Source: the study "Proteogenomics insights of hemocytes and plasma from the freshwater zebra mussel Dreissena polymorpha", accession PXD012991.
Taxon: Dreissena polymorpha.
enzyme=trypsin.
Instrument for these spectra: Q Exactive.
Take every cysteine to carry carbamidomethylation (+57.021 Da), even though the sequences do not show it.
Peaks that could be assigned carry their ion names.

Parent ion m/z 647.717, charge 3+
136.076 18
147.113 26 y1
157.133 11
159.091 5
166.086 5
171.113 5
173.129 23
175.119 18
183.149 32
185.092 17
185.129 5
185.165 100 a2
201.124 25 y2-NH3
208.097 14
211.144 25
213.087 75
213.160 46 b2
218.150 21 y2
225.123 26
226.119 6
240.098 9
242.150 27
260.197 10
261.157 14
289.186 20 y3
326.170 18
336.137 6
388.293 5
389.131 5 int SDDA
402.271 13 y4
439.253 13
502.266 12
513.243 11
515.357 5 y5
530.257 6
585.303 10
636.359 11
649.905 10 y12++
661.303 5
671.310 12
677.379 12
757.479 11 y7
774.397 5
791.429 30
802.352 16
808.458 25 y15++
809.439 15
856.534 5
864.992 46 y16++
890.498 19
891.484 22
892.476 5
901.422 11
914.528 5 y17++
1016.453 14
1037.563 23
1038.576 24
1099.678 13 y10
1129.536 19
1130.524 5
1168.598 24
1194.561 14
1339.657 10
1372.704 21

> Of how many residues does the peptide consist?
Peptide length = 18 residues.

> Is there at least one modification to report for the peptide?
Negative.

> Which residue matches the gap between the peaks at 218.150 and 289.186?
Gap: 71.036 | Match: alanine (A) | Residue mass: 71.037

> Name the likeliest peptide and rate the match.
  IVISDDAKDKVLEILAAK	almost certain, 99%
Further peaks fit a co-eluting peptide: IQPDIGFMFVNSSDKIK (3+, m/z 647.01): b2 242.150, y2 260.197, y3 388.293, y6 677.379, y7 791.429, y8 890.498, y9 1037.563, y10 1168.598